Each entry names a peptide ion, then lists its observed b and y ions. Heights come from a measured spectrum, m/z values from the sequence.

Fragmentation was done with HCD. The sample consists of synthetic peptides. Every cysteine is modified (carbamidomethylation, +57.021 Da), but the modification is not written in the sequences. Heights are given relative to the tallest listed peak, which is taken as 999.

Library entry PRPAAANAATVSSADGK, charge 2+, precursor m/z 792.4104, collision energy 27
147.113	159	y1
204.134	805	y2
254.161	698	b2
319.161	521	y3
390.198	222	y4
477.230	423	y5
564.262	480	y6
663.331	165	y7
690.847	610	b15^2
764.378	228	y8
820.442	278	b9
921.490	337	b10
1020.559	581	b11
1194.623	164	b13
1265.660	467	b14
1330.660	786	y15
1380.687	999	b15

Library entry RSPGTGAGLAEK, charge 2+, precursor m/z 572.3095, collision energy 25
147.113	589	y1
244.140	140	b2
276.155	255	y2
342.675	70	b8^2
347.193	343	y3
399.217	110	b9^2
434.735	225	b10^2
450.743	66	y10^2
499.257	134	b11^2
499.262	134	b5
627.321	135	b7
684.342	208	b8
797.426	391	b9
868.464	644	b10
900.479	150	y10
987.511	147	y11
997.506	999	b11

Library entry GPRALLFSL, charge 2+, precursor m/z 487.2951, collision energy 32
132.102	495	y1
219.134	848	y2
304.698	25	b6^2
311.183	49	b3
366.202	33	y3
378.232	9	b7^2
382.220	40	b4
421.748	32	b8^2
495.304	250	b5
608.388	999	b6
755.456	916	b7
842.488	313	b8

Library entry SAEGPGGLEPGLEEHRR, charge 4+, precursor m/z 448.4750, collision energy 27
159.076	44	b2
175.119	40	y1
234.643	19	y3^2
288.119	7	b3
299.164	13	y4^2
331.846	197	y8^3
345.140	10	b4
363.686	13	y5^2
420.228	29	y6^2
448.738	280	y7^2
468.279	8	y3
482.920	40	y13^3
497.265	999	y8^2
499.215	11	b6
556.236	91	b7
561.786	112	y9^2
618.328	22	y10^2
646.839	31	y11^2
669.320	57	b8
675.350	65	y12^2
726.364	5	y5
798.363	12	b9

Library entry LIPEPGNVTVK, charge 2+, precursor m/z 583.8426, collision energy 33
147.113	72	y1
227.175	111	b2
246.181	13	y2
347.229	31	y3
357.711	219	y7^2
446.297	11	y4
470.759	519	y9^2
527.301	20	y10^2
560.340	5	y5
617.362	34	y6
714.414	999	y7
843.457	58	y8
940.510	278	y9

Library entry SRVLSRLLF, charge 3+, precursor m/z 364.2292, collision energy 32
166.086	325	y1
244.140	134	b2
343.209	144	b3
350.217	999	b6^2
406.759	157	b7^2
456.293	53	b4
463.301	96	b8^2
548.355	73	y4
635.388	136	y5

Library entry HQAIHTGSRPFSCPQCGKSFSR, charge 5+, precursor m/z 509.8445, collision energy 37
175.119	194	y1
262.151	95	y2
266.125	326	b2
294.156	247	b5^2
312.677	38	y5^2
337.162	339	b3
344.680	38	b6^2
409.219	175	y3
421.203	67	y7^2
440.558	59	b12^3
450.246	424	b4
485.232	183	y8^2
493.902	56	b13^3
496.251	999	y4
526.253	94	b14^3
533.759	206	y9^2
619.954	42	y16^3
624.346	139	y5
653.637	61	y17^3
681.368	420	y6
740.349	153	b13^2
841.398	386	y7
969.457	58	y8
1066.510	73	y9

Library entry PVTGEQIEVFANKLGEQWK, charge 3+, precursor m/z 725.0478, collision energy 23
147.113	2	y1
197.128	39	b2
298.176	8	b3
333.192	2	y2
355.198	1	b4
444.751	1	y7^2
461.251	2	y3
484.240	2	b5
501.772	1	y8^2
537.291	1	y9^2
590.293	1	y4
612.299	2	b6
647.315	5	y5
660.359	4	y11^2
725.383	999	b7
760.399	6	y6
763.914	2	b14^2
781.422	3	y13^2
845.452	4	y14^2
854.425	3	b8
856.946	1	b16^2
888.494	1	y7
920.976	1	b17^2
938.484	12	y16^2
953.494	2	b9
989.007	77	y17^2
1002.537	2	y8
1014.015	1	b18^2
1038.542	8	y18^2
1073.574	1	y9
1100.562	1	b10
1220.642	1	y10

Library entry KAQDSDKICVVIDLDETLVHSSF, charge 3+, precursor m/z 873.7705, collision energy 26
110.071	212	Imm-H
166.086	271	y1
200.139	69	b2
253.118	75	y2
328.198	88	b3
443.225	136	b4
477.209	685	y4
523.750	230	b9^2
530.257	65	b5
573.285	696	b10^2
576.278	230	y5
622.819	999	b11^2
645.284	144	b6
679.361	494	b12^2
689.362	115	y6
736.874	737	b13^2
737.875	70	y13^2
773.379	114	b7
787.409	63	y14^2
790.409	249	y7
793.416	211	b14^2
850.930	281	b15^2
886.463	182	b8
919.452	196	y8
965.975	188	b17^2
1022.517	117	b18^2
1034.479	348	y9
1072.051	102	b19^2
1145.562	161	b10
1147.563	238	y10
1246.105	103	y22^2
1262.590	401	y11
1375.674	252	y12

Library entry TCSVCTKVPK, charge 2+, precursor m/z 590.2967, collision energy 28
147.113	110	y1
244.166	999	y2
262.086	489	b2
343.234	107	y3
349.118	90	b3
448.186	65	b4
459.758	64	y8^2
468.717	21	b8^2
471.329	24	y4
539.773	296	y9^2
572.377	65	y5
732.407	296	y6
831.476	175	y7
837.359	118	b7
918.508	770	y8
936.428	774	b8

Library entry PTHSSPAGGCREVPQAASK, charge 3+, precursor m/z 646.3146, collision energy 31
147.113	129	y1
234.145	198	y2
305.182	87	y3
601.330	164	y6
668.807	122	b13^2
714.357	457	y14^2
757.873	416	y15^2
781.362	111	b15^2
801.389	999	y16^2
816.881	113	b16^2
852.400	103	b17^2
869.918	332	y17^2
895.916	71	b18^2
920.442	81	y18^2

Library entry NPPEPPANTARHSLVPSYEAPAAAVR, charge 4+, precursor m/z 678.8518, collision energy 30
175.119	61	y1
212.103	138	b2
274.187	13	y2
292.679	426	y6^2
309.156	25	b3
328.198	65	y7^2
345.224	35	y3
416.262	100	y4
438.198	63	b4
457.225	20	b13^3
474.251	20	y9^2
487.299	145	y5
494.920	9	b14^3
523.279	54	y15^3
527.943	21	b15^3
566.293	220	y11^2
584.352	999	y6
589.304	11	b17^3
615.828	13	y12^2
655.389	299	y7
685.334	69	b13^2
686.673	15	b19^3
703.341	18	b7
741.876	95	b14^2
759.070	172	y22^3
784.431	171	y8
791.410	247	b15^2
834.435	17	y24^3
883.453	36	b17^2
947.495	75	y9
948.508	39	y18^2
964.984	14	b18^2
1029.506	18	b19^2
1034.526	62	y10
1065.024	30	b20^2
1089.574	12	y21^2
1113.551	11	b21^2
1131.579	120	y11
1138.101	16	y22^2
1581.813	13	b15

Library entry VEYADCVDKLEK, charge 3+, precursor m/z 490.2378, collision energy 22
147.113	13	y1
229.118	212	b2
259.171	1	y4^2
276.155	6	y2
389.239	4	y3
392.182	10	b3
446.234	21	y7^2
503.747	43	y8^2
517.334	13	y4
539.266	99	y9^2
578.246	2	b5
620.798	999	y10^2
632.361	14	y5
685.319	330	y11^2
731.430	11	y6
738.276	2	b6
891.460	11	y7
1006.487	17	y8
1077.525	5	y9